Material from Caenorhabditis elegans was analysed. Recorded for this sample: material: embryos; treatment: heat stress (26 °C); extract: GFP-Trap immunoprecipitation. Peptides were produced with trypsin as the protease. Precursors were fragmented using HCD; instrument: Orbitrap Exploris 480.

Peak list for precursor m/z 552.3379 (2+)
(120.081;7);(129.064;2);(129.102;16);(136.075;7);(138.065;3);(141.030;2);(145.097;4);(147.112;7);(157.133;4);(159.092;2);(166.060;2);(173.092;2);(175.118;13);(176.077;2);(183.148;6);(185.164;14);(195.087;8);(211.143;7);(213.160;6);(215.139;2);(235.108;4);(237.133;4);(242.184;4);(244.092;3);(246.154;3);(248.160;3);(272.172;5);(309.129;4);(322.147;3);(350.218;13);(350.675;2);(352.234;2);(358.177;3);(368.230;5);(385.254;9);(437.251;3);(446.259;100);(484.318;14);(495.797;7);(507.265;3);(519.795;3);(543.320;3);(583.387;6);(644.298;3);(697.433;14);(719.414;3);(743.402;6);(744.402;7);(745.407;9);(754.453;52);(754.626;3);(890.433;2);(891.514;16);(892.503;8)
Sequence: LVHGNVVPLR
Assignment confidence: 99%
Runners-up: nothing close
Chemical formula: C50H86N16O12
Calculated monoisotopic mass: 1102.6611 Da
Share of listed intensity explained: 68%
Bond coverage: 8 of 9
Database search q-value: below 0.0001
Protein: PAN2-PAN3 deadenylation complex subunit PAN3 (panl-3, P34653)
Residues: 293-302
Protein's organism: Caenorhabditis elegans
Observed mass: 1102.661 Da
Order not fixed by the main ion series: P8-L9
Marked peaks:
175.118	y(1)
183.148	internal PL-CO
185.164	a(2)
195.087	internal HG
211.143	internal PL
213.160	b(2)
237.133	internal VH
309.129	internal HGN
350.218	b(3)
368.230	y(3)-NH3
385.254	y(3)
446.259	y(8)++
484.318	y(4)
495.797	y(9)++
583.387	y(5)
697.433	y(6)
719.414	b(7)
754.453	y(7)
891.514	y(8)